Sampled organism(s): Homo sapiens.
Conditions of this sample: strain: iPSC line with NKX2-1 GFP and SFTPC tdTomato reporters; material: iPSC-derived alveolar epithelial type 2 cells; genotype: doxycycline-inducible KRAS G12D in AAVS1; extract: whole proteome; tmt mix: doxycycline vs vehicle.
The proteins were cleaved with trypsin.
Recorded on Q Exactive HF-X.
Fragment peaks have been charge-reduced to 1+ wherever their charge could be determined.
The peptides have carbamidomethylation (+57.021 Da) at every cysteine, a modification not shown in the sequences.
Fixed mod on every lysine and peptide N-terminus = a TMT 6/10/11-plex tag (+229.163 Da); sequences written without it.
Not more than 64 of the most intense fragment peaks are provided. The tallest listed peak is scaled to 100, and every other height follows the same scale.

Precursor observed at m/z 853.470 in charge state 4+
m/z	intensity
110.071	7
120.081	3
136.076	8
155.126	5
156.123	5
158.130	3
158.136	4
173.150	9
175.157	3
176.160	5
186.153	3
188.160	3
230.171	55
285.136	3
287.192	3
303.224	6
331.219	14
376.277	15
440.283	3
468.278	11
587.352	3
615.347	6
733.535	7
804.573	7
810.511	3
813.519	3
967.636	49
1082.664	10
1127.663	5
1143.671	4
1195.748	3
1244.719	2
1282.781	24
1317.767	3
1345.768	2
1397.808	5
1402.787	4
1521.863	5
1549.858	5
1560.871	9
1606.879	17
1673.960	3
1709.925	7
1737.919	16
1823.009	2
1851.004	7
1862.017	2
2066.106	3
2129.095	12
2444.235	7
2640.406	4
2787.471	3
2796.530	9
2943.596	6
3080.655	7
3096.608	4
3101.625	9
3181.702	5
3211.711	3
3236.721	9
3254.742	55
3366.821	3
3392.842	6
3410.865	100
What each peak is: 110.07 [imm(H)] | 120.08 [imm(F)] | 136.08 [imm(Y)] | 230.17 [whole tag] | 285.14 [internal-HF] | 303.22 [a1] | 331.22 [b1] | 376.28 [y1] | 440.28 [a2] | 468.28 [b2] | 587.35 [a3] | 615.35 [b3] | 733.54 [y2] | 804.57 [y3] | 967.64 [y4] | 1082.66 [y5] | 1143.67 [b7] | 1195.75 [y6] | 1244.72 [b8] | 1282.78 [y7] | 1317.77 [a9] | 1345.77 [b9] | 1397.81 [y8] | 1402.79 [b10] | 1521.86 [a11] | 1549.86 [b11] | 1560.87 [y9] | 1606.88 [b12] | 1673.96 [y10] | 1709.93 [a13] | 1737.92 [b13] | 1823.01 [a14] | 1851.00 [b14] | 1862.02 [y12] | 2066.11 [y14] | 2129.10 [b16] | 2444.24 [b19] | 2796.53 [y20] | 2943.60 [y21] | 3080.66 [y22] | 3410.87 [precursor]
Rank 1: THFGGGKTTGFGMIYDSLDYAKK
Conf.: very strong, 99%
Modified residues: only the fixed ones | Molecular formula: C145[13C]16H248N32[15N]4O42S | Monoisotopic mass: 3409.8516 Da | Intensity explained: 75% | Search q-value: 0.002 | Protein's organism: Homo sapiens